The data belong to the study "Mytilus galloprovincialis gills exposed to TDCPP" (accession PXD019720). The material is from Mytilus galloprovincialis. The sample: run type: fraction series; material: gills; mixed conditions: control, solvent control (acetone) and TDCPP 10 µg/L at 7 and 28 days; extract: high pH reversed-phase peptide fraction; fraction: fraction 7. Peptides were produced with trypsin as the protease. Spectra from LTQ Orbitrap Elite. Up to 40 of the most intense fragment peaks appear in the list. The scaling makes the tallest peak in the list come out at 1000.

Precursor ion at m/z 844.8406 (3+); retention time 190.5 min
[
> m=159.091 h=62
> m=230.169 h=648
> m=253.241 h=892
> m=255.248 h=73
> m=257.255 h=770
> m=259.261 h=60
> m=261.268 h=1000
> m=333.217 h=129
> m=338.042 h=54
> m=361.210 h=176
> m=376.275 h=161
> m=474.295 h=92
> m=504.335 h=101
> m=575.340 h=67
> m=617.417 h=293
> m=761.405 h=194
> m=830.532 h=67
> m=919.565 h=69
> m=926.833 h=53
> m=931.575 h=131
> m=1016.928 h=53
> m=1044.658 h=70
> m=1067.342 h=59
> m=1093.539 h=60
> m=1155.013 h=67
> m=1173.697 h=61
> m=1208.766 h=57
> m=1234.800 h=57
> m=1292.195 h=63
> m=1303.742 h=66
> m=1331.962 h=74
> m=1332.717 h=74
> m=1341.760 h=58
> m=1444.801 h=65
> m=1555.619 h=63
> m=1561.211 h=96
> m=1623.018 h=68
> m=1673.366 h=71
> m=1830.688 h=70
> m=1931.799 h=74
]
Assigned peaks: y1 at 376.275 | y2 at 504.335 | y3 at 617.417 | y5 at 830.532 | y6 at 931.575 | y7 at 1044.658 | y8 at 1173.697 | b1 at 361.210 | b2 at 474.295 | b3 at 575.340 | b5 at 761.405 | a1 at 333.217 | intact tag at 230.169
Peptide: [TMT6plex]-MLTGELK[TMT6plex]QELTNVLQK[TMT6plex]
ID confidence: 99%
Modified residues: a TMT 6/10/11-plex tag on the N-terminus, a TMT 6/10/11-plex tag on K7 and a TMT 6/10/11-plex tag on K16
Formula: C104[13C]12H201N24[15N]3O32S
Calculated mass: 2531.4965 Da
Error: +1.4 ppm
Cleavages seen: 11 of 15
Protein: Tryptophan--tRNA ligase, cytoplasmic (MGAL_10B021588, A0A8B6CDT5)
Position in protein: 366-381
Species: Mytilus galloprovincialis
Order taken from the database: G4-E5, L6-Q8, N12-V13